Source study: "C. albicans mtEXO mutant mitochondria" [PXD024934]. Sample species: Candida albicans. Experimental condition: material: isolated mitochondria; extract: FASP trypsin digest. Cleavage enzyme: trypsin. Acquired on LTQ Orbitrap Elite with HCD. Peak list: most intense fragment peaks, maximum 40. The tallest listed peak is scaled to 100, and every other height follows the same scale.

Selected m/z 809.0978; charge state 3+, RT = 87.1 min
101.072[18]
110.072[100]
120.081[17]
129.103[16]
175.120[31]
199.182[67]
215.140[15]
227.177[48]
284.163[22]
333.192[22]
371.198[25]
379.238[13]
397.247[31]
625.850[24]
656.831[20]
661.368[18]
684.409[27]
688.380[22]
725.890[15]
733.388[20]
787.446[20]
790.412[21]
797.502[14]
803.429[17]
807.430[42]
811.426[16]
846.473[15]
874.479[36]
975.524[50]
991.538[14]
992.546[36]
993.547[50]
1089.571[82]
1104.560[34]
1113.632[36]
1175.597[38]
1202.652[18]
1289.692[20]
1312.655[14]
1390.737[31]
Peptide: RVDTIVISTQHAEEITTENLR (99%)
Elemental formula: C102H173N31O37 | Theoretical neutral mass: 2424.2609 Da | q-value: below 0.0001 | Protein match: S-adenosylmethionine synthase (SAM2, A0A1D8PF68) | Species: Candida albicans | Measured neutral mass: 2424.272 Da
Fragment matches: imm. Q 101.07, imm. H 110.07, b2-NH3++ 120.08, y1 175.12, int. TI 215.14, b11++ 625.85, y11++ 656.83, b12++ 661.37, b6 684.41, b13++ 725.89, y6 733.39, b14++ 790.41, p-NH3+++ 803.43, y7 846.47, y8 975.52, y9 1104.56, b10 1113.63, y10 1175.60, y11 1312.66